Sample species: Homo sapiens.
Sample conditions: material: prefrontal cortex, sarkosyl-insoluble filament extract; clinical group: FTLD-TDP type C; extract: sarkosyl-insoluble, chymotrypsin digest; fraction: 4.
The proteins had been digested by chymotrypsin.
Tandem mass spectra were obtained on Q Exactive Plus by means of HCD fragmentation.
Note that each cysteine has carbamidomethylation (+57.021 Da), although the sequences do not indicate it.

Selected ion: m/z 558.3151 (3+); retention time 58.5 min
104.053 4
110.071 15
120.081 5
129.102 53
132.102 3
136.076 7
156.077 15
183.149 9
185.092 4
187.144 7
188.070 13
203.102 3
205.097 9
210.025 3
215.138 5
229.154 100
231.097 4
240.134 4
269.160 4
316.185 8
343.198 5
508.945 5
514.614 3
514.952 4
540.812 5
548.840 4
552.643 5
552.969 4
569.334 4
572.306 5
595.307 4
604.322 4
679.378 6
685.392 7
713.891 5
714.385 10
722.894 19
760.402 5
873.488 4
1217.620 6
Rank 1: KVDTQIKDKVMASPL
Assignment confidence: 90%
Close rivals: none
Modified residues: none
Molecular formula: C73H129N19O23S
Calculated mass: 1671.9229 Da
Matched intensity: 47%
Backbone bonds with an ion: 6 of 14
Protein match: Iron-sulfur clusters transporter ABCB7, mitochondrial (ABCB7, O75027)
Protein positions: 449-463
Species: Homo sapiens
Order not fixed by the main ion series: K1-D3, T4-Q5, K7-A12
Annotated peaks:
104.053,M immonium
132.102,y1
185.092,int. SP
229.154,y2
316.185,y3
343.198,b3
552.643,prec-NH3^3
569.334,b10-H2O^2
572.306,b5
679.378,b12^2
685.392,b6
713.891,b13-H2O^2
714.385,b13-NH3^2
722.894,b13^2